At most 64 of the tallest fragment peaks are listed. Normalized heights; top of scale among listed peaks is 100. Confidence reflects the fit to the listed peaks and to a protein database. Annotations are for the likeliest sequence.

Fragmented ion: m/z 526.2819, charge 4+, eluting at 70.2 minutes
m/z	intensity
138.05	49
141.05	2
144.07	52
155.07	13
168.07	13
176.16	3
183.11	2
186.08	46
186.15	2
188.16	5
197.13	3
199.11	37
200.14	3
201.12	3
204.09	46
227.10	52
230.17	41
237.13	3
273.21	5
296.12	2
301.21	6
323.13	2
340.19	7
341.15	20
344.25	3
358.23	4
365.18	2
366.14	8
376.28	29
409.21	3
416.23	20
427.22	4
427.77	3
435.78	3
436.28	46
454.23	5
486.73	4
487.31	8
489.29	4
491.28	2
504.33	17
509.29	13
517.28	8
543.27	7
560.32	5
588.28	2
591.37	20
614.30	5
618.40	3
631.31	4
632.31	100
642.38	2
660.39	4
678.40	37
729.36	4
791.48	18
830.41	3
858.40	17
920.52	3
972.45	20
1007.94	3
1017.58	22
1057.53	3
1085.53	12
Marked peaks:
- 376.28: y1 +K(tmt)
- 504.33: y2 +Q
- 591.37: y3 +S
- 678.40: y4 +S
- 791.48: y5 +I
- 920.52: y6 +E
- 1017.58: y7 +P
- 509.29: y7 2+
- 301.21: b1 +(tmt)-A
- 416.23: b2 +D
- 517.28: b3 +T
- 632.31: b4 +D
- 729.36: b5 +P
- 858.40: b6 +E
- 972.45: b7 +N
- 1085.53: b8 +L
- 487.31: y2-NH3
- 660.39: y4-H2O
- 614.30: b4-H2O
- 273.21: a1
- 489.29: a3
- 830.41: a6
- 1057.53: a8
- 183.11: internal IS-H2O
- 199.11: internal PE-CO
- 201.12: internal IS
- 227.10: internal PE
- 323.13: internal PEN-H2O
- 340.19: internal LPE
- 341.15: internal PEN
- 427.22: internal PEIS
- 454.23: internal PENL
- 230.17: tag ion
Putative peptide: (tmt)-ADTDPENLPEISSQK(tmt)
Match confidence: 99%
Modifications: a TMT 6/10/11-plex tag on the N-terminus and a TMT 6/10/11-plex tag on K15 | Chemical formula: C84[13C]8H150N20[15N]2O33 | Monoisotopic mass: 2101.0945 Da | Cleavages seen: 14 of 14 | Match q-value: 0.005 | Species: Homo sapiens | Neutral mass: 2101.098 Da | Order taken from the database: none

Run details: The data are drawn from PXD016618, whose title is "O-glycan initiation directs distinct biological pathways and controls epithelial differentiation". The sample was taken from Homo sapiens. Sample conditions: run type: fraction series; strain: HaCaT; material: keratinocyte cell line; extract: Jacalin lectin enriched desialylated O-glycopeptides; method: TMT10plex, Orbitrap Fusion, HCD/ETD; mixed conditions: wild type, GALNT1 knockout, GALNT2 knockout, GALNT3 knockout (three clones each); fraction: high pH fraction 2. The peptides come from proteins digested with trypsin.